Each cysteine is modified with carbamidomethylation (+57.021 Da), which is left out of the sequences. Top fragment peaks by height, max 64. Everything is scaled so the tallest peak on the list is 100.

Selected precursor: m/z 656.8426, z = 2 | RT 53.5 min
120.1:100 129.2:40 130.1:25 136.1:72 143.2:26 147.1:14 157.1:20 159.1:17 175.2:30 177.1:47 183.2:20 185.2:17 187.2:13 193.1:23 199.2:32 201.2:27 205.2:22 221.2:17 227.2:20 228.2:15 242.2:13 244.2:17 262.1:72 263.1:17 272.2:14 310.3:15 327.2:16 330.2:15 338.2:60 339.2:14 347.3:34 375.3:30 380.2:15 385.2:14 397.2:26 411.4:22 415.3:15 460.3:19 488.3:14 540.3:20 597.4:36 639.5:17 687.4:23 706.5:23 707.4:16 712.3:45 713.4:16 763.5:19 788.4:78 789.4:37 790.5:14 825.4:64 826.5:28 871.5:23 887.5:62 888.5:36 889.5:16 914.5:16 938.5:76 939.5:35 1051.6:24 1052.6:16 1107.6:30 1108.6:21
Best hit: GGFILIDGETYK - 0.99
Mods: none
Molecular formula: C61H93N13O19
Theoretical neutral mass: 1311.6711 Da
Precursor error: -0.3 ppm
Bonds covered: 9 of 11
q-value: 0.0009
Protein: Methanethiol oxidase (A0A913X4R7)
Protein positions: 169-180
Protein's organism: Exaiptasia diaphana
Fragment matches: 120.1 -> F immonium, 129.2 -> y1-H2O, 136.1 -> Y immonium, 147.1 -> y1, 262.1 -> b3, 310.3 -> y2, 347.3 -> a4, 375.3 -> b4, 411.4 -> y3, 460.3 -> a5, 488.3 -> b5, 540.3 -> y4, 597.4 -> y5, 712.3 -> y6, 713.4 -> y6 13C, 825.4 -> y7, 826.5 -> y7 13C, 938.5 -> y8, 939.5 -> y8 13C, 1051.6 -> y9, 1052.6 -> y9 13C

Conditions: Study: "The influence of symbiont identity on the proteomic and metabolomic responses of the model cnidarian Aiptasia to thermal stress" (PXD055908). In terms of species, the sample is from Exaiptasia diaphana. The sample: material: host tissue fraction (symbionts removed). The digestion used trypsin. Spectra were recorded on Orbitrap Fusion Lumos using HCD fragmentation. MS2 resolution: low (0.5 m/z tolerance).